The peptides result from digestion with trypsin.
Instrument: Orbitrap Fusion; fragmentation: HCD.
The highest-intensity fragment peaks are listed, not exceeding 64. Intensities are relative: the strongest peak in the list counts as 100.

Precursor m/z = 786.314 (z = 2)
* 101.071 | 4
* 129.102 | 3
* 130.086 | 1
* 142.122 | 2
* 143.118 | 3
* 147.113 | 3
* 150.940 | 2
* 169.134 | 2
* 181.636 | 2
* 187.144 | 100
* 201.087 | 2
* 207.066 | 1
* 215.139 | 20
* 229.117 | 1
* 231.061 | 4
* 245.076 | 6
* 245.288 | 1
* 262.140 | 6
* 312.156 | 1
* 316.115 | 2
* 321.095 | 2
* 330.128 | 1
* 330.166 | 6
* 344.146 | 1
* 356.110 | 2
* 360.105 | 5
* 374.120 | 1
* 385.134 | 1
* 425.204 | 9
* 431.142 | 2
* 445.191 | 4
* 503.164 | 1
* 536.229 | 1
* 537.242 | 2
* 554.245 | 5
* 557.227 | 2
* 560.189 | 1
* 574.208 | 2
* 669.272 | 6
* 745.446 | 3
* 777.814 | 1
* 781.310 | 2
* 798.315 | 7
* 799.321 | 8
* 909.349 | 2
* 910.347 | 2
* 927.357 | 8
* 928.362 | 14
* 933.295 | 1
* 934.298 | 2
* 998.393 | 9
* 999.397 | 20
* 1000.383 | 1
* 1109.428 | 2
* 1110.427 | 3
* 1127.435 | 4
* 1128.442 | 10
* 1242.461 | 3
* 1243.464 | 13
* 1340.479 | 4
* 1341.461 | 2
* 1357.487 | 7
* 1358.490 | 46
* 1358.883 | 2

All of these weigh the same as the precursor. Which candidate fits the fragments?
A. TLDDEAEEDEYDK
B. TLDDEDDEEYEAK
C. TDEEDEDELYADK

A fits best. Per candidate, the matched b and y ions number 14 for A, 8 for B and 2 for C.

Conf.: 99%
Assignments:
129.102 y1-H2O
130.086 y1-NH3
147.113 y1
187.144 a2
201.087 int(EA)
215.139 b2
229.117 int(LD)
231.061 int(DD)
245.076 int(DE)
262.140 y2
312.156 b3-H2O
316.115 int(DEA)
330.128 int(EAE)
330.166 b3
344.146 int(LDD)
356.110 int(EED-H2O)
360.105 int(DDE)
374.120 int(EED)
425.204 y3
431.142 int(DDEA)
445.191 b4
503.164 int(EEDE)
554.245 y4
669.272 y5
798.315 y6
909.349 y7-H2O
927.357 y7
998.393 y8
1109.428 y9-H2O
1127.435 y9
1242.461 y10
1357.487 y11